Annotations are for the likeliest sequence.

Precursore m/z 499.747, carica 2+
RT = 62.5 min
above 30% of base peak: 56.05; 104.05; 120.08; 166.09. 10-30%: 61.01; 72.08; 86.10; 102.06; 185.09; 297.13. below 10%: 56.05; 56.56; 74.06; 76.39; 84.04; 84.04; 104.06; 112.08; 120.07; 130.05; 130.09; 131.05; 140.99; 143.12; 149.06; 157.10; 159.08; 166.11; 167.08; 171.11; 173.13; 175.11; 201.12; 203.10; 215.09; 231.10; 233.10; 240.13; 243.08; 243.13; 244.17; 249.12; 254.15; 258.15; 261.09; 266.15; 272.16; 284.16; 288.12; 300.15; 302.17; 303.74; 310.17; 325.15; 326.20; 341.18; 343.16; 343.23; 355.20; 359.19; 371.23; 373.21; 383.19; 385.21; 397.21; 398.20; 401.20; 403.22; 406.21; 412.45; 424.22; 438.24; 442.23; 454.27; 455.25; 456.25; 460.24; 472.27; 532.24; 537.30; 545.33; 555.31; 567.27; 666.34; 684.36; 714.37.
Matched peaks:
mz,ion
166.09,y1 +F
297.13,y2 +M
203.10,b2 +TT
302.17,b3 +V
403.22,b4 +T
460.24,b5 +G
185.09,b2-H2O
284.16,b3-H2O
385.21,b4-H2O
442.23,b5-H2O
555.31,b6-H2O
684.36,b7-H2O
74.06,a1
175.11,a2
143.12,GI-CO internal
159.08,TG internal
171.11,GI internal
173.13,TV-CO internal
201.12,TV internal
233.10,EM-CO internal
240.13,VTG-H2O internal
243.08,EM-H2O internal
243.13,IE internal
254.15,TGI-H2O internal
258.15,VTG internal
261.09,EM internal
272.16,TGI internal
300.15,GIE internal
371.23,VTGI internal
401.20,TGIE internal
72.08,imm. V
84.04,imm. E-H2O
86.10,imm. L/I
102.06,imm. E
104.05,imm. M
120.08,imm. F
First choice: TTVTGIEMF (secure)
PTMs: none
Molecular formula: C44H71N9O15S
Calculated mass: 997.4790 Da
Backbone bonds with an ion: 6 of 8
Source protein: Elongation factor Tu (tuf, A0A3F3H228)
Cleavage: one end was not made by the enzyme
Residues the ladder does not order: I6-E7

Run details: The origin of the sample is Fructobacillus tropaeoli. Sample conditions: strain: CRL 2034; material: cell-free extract; medium: MRSf; time: 24 h growth; extract: size-exclusion chromatography selenium peak fraction, trypsin digest. Proteins were digested with trypsin. Instrument: Q Exactive HF, HCD.